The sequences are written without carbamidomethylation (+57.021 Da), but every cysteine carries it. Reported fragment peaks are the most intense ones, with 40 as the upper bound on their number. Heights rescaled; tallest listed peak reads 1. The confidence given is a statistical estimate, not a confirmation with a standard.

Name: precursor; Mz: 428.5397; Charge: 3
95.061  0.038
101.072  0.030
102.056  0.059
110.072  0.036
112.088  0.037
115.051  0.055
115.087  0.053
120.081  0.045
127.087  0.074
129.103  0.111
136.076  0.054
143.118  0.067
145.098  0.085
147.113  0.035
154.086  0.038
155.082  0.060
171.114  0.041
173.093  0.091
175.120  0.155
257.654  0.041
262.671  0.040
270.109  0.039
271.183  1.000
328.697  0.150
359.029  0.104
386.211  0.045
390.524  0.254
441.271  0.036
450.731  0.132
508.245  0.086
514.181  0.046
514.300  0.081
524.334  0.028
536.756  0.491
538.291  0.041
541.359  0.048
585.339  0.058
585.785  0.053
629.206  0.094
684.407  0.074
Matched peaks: 175.12 y1 +R, 541.36 y4 +PLR, 271.18 y4 2+, 328.70 y5 2+ +D, 386.21 y6 2+ +D, 450.73 y7 2+ +E, 508.25 y8 2+ +D, 536.76 y9 2+ +G, 390.52 y10 3+ +P, 115.05 b2 +GG, 524.33 y4-NH3, 262.67 y4-NH3 2+, 127.09 int GP-CO, 155.08 int GP, 270.11 int PGD, 514.18 int PGDED, 629.21 int PGDEDD, 102.06 immonium E, 112.09 immonium R-NH3
Sequences that fit:
#1 GGPGDEDDPLRR (0.99)
Modifications: none; Calculated monoisotopic mass: 1282.5902 Da; Precursor mass error: +5.5 ppm; Explained intensity: 70%; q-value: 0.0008; Organism: Mus musculus

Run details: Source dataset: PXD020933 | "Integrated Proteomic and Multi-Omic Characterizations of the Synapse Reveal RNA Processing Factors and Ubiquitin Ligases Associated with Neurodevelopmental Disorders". The study's record names Homo sapiens and Mus musculus. Experimental condition: material: cortex; genotype: wild type; treatment: immunoprecipitation with anti-CUL3; time: adult; extract: immunoprecipitate. Proteins were subjected to digestion with trypsin. The peptide ions were fragmented by HCD; the mass spectrometer was Q Exactive.